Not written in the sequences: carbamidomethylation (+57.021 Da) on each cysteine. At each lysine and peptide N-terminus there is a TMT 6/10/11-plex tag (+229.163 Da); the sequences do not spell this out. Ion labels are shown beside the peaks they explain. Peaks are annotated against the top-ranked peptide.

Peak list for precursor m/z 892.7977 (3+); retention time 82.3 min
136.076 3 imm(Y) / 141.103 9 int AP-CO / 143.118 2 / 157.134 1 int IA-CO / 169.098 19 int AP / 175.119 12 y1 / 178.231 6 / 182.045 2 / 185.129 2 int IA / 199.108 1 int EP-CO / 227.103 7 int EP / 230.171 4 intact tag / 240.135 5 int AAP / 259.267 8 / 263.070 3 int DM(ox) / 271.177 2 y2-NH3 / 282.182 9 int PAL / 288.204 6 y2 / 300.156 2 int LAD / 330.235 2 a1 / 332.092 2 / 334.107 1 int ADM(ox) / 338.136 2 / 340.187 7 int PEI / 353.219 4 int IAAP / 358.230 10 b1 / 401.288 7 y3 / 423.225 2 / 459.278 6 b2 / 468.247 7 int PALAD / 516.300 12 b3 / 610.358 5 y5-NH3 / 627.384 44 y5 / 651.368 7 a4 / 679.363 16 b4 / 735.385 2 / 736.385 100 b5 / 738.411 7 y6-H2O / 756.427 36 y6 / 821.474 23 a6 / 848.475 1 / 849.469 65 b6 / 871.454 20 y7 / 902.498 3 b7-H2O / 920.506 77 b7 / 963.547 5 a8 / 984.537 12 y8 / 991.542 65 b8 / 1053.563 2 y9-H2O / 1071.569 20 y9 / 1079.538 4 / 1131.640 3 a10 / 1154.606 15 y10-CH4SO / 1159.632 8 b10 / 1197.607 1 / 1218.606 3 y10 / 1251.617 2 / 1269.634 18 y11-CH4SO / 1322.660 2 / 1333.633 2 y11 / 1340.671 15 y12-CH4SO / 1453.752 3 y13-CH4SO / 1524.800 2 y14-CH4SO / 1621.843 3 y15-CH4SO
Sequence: QTGYGIAAPALADM(ox)SLDEPEIIR
Reliability: confident
Elemental formula: C114[13C]4H191N28[15N]O39S; Calculated mass: 2675.3679 Da; Precursor mass error: +1.2 ppm; Explained intensity: 95%; Protein: Stage IV sporulation protein A (spoIVA, P35149); Taxon: Bacillus subtilis; Neutral mass: 2675.371 Da; Stretches of unproven order: P9-A10, L11-A12, P19-E20

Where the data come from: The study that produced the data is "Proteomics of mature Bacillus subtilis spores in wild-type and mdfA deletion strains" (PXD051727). The origin of the sample is Bacillus subtilis PY79. Sample details: strain: PY79; material: mature spores; extract: high pH reversed-phase peptide fraction; fraction: 2. Digestion of the proteins employed trypsin. MS/MS acquired on Orbitrap Fusion.